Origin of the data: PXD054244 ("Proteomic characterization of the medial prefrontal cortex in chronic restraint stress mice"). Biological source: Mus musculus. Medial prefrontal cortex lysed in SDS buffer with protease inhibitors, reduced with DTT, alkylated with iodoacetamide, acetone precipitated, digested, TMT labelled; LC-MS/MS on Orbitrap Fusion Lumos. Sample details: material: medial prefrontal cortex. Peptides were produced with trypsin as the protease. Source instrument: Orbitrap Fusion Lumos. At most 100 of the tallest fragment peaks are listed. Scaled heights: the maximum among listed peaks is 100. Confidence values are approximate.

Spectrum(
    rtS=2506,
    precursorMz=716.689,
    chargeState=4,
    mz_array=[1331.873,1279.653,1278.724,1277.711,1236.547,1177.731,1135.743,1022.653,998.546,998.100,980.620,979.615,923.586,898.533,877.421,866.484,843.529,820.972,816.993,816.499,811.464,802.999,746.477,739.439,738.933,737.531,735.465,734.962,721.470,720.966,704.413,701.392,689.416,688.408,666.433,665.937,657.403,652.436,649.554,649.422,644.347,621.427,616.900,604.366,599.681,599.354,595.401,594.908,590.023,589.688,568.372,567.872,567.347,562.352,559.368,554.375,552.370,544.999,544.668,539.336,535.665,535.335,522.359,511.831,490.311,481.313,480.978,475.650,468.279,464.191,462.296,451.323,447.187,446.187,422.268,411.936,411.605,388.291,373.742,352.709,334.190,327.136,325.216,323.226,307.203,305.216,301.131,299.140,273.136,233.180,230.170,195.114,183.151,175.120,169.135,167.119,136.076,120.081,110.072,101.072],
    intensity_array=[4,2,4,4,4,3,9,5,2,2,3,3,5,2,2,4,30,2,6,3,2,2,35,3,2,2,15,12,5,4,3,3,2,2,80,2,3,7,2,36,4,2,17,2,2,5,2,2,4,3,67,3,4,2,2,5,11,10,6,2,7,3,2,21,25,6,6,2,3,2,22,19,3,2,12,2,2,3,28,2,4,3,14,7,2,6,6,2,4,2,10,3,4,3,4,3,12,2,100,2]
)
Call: (tmtpro)-K(tmtpro)ADVIPVHYYLIPPPTK(tmtpro) [confident, 99%]
Modified residues: a TMTpro tag on the N-terminus, a TMTpro tag on K1 and a TMTpro tag on K17; Chemical formula: C119[13C]21H222N24[15N]6O32; Monoisotopic mass: 2862.7193 Da; Backbone bonds with an ion: 12 of 16; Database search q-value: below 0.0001; Neutral mass: 2862.727 Da; Order taken from the database: K1-D3, Y10-I12
Fragment matches: 451.323 y(1); 552.370 y(2); 649.422 y(3); 325.216 y(3)^2; 746.477 y(4); 373.742 y(4)^2; 843.529 y(5); 422.268 y(5)^2; 923.586 b(3); 462.296 b(3)^2; 1022.653 b(4); 511.831 b(4)^2; 1135.743 b(5); 568.372 b(5)^2; 616.900 b(6)^2; 666.433 b(7)^2; 734.962 b(8)^2; 490.311 b(8)^3; 816.499 b(9)^2; 544.668 b(9)^3; 689.416 y(9)-H2O^2; 559.368 b(5)-H2O^2; 167.119 internal PP-CO; 195.114 internal PP; 273.136 internal HY-CO; 299.140 internal YY-CO; 301.131 internal HY; 327.136 internal YY; 334.190 internal PVH; 110.072 immonium H; 136.076 immonium Y; 305.216 intact tag; 544.999 b(9)^3 isotope; 735.465 b(8)^2 isotope